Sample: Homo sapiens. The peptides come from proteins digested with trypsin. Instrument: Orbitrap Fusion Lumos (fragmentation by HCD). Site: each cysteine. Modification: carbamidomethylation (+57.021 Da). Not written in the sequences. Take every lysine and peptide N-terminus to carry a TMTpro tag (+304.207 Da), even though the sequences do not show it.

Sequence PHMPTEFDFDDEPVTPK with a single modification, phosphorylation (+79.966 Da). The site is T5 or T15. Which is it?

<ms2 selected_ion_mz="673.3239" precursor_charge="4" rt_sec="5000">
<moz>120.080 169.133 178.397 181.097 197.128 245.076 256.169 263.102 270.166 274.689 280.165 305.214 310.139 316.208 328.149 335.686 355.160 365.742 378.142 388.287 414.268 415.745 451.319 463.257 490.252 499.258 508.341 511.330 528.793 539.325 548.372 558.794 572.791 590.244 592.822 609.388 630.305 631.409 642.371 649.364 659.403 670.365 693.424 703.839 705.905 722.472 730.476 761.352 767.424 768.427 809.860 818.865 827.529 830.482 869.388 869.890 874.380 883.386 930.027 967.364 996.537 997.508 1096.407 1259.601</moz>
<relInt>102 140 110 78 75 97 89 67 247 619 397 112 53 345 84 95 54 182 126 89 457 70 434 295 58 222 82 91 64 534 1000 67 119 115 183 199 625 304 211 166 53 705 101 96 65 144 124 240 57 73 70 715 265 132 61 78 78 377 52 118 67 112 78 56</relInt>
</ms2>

Evidence: b8++ at 630.305, b11++ at 818.865 and b12++ at 883.386. Fits T15. Does not fit T5. The site is T15: PHMPTEFDFDDEPVT[Phospho]PK.

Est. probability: 99%
Peaks accounted for: y1 451.32, y2 548.37, y2++ 274.69, y5++ 463.26, b2 539.33, b2++ 270.17, b3 670.37, b3++ 335.69, b4 767.42, b6 997.51, b6++ 499.26, b7++ 572.79, b8 1259.60, b8++ 630.31, b9++ 703.84, b10++ 761.35, b11++ 818.87, b12++ 883.39, y3-H3PO4 631.41, y3-H3PO4++ 316.21, y4-H3PO4 730.48, y4-H3PO4++ 365.74, y5-H3PO4 827.53, y5-H3PO4++ 414.27, b6-H2O++ 490.25, b11-H2O++ 809.86, b12-H2O++ 874.38, a2 511.33, a3 642.37, internal PV-CO 169.13, internal PV 197.13, internal DE 245.08, internal FD 263.10, internal PTE-H2O 310.14, internal PTE 328.15, internal PVT[Phospho] 378.14, internal PTEFD 590.24, immonium F 120.08, intact tag 305.21